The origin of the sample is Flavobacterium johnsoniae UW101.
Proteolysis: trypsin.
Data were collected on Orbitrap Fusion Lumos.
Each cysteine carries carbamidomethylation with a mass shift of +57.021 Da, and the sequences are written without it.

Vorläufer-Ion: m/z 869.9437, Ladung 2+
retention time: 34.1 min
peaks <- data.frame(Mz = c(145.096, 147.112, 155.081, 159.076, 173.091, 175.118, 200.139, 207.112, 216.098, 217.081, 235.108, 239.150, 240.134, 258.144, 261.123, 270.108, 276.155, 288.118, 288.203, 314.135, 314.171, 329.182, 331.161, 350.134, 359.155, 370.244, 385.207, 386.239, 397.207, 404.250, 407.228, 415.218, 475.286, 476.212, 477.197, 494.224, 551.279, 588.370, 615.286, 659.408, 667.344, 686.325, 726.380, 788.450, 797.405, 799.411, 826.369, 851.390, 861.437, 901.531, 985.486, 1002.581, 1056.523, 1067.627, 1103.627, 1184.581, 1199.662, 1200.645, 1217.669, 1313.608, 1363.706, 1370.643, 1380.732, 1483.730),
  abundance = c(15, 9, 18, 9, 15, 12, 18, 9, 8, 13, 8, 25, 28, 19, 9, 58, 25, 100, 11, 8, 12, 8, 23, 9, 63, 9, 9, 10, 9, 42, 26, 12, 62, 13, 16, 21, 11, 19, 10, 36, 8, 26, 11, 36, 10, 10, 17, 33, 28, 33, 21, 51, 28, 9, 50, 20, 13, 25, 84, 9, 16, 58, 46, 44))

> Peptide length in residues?
Its length is 16 residues.

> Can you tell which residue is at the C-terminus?
K = lysine.

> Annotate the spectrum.
y1: 147.112
y2: 276.155
y3: 404.250
y4: 475.286
y5: 588.370
y6: 659.408
y7: 788.450
y8: 901.531
y9: 1002.581
y10: 1103.627
y11: 1217.669
y12: 1380.732
b2: 173.091
b3: 288.118
b4: 359.155
y2-H2O: 258.144
y3-H2O: 386.239
y11-H2O: 1199.662
y11-NH3: 1200.645
y12-NH3: 1363.706
b2-H2O: 155.081
b3-H2O: 270.108
a2: 145.096
a4: 331.161
prec-NH3++: 861.437
internal-AK: 200.139
internal-AY-CO: 207.112
internal-NT: 216.098
internal-TD: 217.081
internal-AY: 235.108
internal-IEA: 314.171
internal-AKE: 329.182
internal-DAY: 350.134
internal-EAIA: 385.207
internal-TIEA: 415.218

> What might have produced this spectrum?
ATDAYNTTIEAIAKEK
Chance of being right: 99%

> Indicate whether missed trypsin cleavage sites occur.
The enzyme failed to cut after K14, giving a count of 1.

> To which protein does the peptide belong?
Hypothetical lipoprotein (Fjoh_0820, A5FLS2), residues 425 to 440.